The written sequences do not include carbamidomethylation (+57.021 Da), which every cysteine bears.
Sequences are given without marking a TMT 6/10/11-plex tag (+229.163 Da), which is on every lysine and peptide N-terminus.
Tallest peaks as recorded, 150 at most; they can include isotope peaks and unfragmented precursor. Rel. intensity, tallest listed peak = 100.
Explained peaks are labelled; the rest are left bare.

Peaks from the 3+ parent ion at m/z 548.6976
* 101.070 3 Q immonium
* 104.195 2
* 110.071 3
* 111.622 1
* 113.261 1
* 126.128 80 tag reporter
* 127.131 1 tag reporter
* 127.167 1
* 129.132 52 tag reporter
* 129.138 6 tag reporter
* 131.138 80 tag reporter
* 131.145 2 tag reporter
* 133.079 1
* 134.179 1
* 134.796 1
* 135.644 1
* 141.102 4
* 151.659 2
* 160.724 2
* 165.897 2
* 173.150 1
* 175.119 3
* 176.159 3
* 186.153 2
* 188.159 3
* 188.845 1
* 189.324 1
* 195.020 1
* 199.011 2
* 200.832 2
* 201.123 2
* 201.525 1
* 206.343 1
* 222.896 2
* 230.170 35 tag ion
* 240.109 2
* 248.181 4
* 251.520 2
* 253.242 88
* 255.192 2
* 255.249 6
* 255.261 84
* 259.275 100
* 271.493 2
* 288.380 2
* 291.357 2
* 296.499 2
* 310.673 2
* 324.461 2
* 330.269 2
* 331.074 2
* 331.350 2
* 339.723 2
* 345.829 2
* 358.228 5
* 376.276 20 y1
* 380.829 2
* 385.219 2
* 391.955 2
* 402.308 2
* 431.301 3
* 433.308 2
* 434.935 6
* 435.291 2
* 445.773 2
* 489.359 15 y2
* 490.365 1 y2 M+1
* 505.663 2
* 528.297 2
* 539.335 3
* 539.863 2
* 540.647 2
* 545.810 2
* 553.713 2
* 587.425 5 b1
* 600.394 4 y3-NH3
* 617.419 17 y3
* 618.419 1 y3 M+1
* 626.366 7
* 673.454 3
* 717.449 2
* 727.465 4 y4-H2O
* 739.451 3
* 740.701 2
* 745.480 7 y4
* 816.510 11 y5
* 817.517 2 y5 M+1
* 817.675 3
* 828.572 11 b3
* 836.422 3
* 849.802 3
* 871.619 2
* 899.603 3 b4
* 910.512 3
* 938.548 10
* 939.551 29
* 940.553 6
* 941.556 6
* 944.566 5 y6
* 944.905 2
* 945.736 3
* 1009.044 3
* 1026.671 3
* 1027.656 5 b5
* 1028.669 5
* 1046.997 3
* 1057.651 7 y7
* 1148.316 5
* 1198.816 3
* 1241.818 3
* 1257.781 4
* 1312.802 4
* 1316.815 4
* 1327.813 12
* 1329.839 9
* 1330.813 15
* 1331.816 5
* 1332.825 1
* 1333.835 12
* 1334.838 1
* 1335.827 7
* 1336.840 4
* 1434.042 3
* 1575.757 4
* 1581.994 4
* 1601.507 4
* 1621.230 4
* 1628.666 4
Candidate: KLQAQQLK (85%) / KLQAQQIK (15%)
The I/L forms fit the peaks equally well.
Elemental formula: C66[13C]12H137N16[15N]3O18
Calculated monoisotopic mass: 1643.0703 Da
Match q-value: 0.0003

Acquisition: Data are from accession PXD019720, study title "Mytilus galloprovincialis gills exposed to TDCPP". Sample organism: Mytilus galloprovincialis. Conditions of this sample: run type: fraction series; material: gills; mixed conditions: control, solvent control (acetone) and TDCPP 10 µg/L at 7 and 28 days; extract: high pH reversed-phase peptide fraction; fraction: fraction 8. The proteins were cleaved with trypsin. Instrument used: LTQ Orbitrap Elite.